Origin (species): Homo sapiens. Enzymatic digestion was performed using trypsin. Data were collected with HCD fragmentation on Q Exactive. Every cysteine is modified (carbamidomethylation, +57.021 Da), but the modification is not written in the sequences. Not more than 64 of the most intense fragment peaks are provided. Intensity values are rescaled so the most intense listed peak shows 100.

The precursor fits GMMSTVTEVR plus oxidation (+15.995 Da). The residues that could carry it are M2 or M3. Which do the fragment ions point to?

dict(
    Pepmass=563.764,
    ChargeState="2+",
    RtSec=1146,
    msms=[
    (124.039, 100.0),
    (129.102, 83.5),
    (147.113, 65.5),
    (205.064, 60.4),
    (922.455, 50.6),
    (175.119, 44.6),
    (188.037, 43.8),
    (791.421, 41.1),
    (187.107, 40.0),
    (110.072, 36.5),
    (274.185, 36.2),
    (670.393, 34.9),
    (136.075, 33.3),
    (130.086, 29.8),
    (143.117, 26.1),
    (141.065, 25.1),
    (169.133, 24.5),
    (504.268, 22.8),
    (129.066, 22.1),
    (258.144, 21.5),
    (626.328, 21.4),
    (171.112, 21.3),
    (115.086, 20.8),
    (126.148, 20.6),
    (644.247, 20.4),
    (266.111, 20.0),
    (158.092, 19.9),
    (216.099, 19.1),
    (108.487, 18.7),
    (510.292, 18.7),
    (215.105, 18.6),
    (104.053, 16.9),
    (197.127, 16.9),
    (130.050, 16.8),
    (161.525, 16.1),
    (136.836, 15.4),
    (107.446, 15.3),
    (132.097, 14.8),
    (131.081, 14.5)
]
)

M2 is the site: GM(ox)MSTVTEVR. Modification at M2 explains b2 at 205.064 and y8 at 922.455; modification at M3 does not.

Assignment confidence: 99%
Assigned peaks:
205.064	b2
922.455	y8
175.119	y1
791.421	y7
274.185	y2
141.065	b2-CH4SO
504.268	y4
158.092	y1-NH3
104.053	imm(M)